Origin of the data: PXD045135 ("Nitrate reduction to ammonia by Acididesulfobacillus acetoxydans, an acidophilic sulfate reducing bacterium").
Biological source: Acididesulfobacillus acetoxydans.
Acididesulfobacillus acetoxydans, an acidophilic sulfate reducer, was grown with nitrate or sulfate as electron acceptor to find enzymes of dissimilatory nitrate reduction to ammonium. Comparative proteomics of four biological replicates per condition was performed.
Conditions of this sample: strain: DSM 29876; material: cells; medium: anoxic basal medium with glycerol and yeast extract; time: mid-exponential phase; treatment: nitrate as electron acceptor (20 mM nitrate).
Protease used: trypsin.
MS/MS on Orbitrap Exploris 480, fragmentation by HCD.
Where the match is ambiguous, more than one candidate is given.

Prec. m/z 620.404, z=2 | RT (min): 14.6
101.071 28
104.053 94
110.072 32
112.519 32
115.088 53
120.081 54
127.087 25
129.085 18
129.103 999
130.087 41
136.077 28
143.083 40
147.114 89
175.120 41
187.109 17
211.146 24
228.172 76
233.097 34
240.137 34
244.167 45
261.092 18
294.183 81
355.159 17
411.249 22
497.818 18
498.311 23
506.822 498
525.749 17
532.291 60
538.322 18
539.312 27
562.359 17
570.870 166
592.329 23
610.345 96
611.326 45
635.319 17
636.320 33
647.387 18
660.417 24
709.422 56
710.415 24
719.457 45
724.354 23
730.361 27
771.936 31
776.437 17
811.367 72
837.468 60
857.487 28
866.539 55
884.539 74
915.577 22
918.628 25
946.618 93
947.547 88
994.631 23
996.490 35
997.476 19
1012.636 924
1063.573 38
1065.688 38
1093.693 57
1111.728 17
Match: VKPVRPVGLFK (prob. 99%)
Modifications: none | Elemental formula: C60H102N16O12 | Monoisotopic mass: 1238.7863 Da | Protein match: AMP-dependent synthetase/ligase (DEACI_2845, A0A8S0WGT2) | Residues: 389-399 | Neutral mass: 1238.793 Da | Residues the ladder does not order: V4-R5, P6-L9
Ion assignments: imm. F = 120.081; y1-H2O = 129.103; y1-NH3 = 130.087; y1 = 147.114; b2-NH3 = 211.146; b2 = 228.172; y2 = 294.183; y9-NH3^2 = 498.311; y9^2 = 506.822; y10-NH3^2 = 562.359; y10^2 = 570.870; y6 = 660.417; y8 = 915.577; a9 = 918.628; b9 = 946.618; y9 = 1012.636; b10 = 1093.693